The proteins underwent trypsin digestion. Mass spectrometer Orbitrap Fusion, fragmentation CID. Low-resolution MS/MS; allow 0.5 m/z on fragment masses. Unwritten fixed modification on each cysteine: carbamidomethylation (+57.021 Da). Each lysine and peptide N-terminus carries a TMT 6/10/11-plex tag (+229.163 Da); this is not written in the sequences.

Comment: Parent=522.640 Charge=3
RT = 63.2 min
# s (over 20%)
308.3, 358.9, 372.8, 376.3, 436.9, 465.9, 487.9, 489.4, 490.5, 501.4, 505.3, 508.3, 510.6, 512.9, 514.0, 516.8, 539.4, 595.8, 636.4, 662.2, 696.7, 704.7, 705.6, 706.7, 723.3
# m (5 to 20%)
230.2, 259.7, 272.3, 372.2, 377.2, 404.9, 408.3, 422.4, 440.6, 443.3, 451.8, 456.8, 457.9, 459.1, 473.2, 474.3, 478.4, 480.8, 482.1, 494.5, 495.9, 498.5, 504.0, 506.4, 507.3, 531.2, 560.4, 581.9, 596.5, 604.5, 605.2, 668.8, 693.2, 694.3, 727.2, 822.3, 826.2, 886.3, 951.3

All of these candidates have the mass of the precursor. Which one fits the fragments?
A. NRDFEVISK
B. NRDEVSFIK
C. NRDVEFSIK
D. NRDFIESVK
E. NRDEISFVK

Candidate B.

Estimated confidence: 0.99
Fragment assignments: b_3 2+ (308.3) | b_4 2+ (372.8) | y_1 (376.3) | y_1 isotope (377.2) | y_8 3+ (408.3) | b_5 2+ (422.4) | b_6-H2O 2+ (456.8) | b_6 2+ (465.9) | y_2 (489.4) | parent-H2O 3+ (516.8) | b_7 2+ (539.4) | b_8 2+ (595.8) | y_3 (636.4) | y_4 (723.3)